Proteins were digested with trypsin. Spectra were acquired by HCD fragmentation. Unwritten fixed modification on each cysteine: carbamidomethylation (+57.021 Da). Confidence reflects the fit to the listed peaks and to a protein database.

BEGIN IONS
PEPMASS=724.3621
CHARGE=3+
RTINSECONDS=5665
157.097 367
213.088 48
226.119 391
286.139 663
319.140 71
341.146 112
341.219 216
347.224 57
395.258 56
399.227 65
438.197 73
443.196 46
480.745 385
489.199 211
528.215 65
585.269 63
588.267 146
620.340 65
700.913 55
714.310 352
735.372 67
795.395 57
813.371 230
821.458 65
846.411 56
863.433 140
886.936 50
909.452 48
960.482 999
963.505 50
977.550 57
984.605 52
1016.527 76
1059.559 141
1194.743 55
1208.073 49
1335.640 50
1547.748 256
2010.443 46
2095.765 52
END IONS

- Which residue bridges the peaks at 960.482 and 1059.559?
  The spacing of 99.077 matches valine (V), whose residue mass is 99.068.

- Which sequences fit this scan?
  [Carbamyl]-LEIPQPDFEVPGADCLLSK (almost certain, 99%)

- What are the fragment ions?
  157.10,b1
213.09,internal-PD
226.12,internal-PQ
286.14,b2
341.15,internal-QPD
347.22,y3
399.23,b3
438.20,internal-PQPD
480.75,y9^2
489.20,internal-PDFE
585.27,internal-PQPDF
588.27,internal-PDFEV
620.34,y5
714.31,internal-PQPDFE
735.37,y6
846.41,y8-17
863.43,y8
886.94,y16^2
960.48,y9
1059.56,y10
1335.64,y12
1547.75,y14

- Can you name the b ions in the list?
  b1, b2 and b3.

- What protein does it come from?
  BEN domain-containing protein 3 (BEND3, Q5T5X7), residues 539 to 557.

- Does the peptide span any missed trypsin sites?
  Count: 0.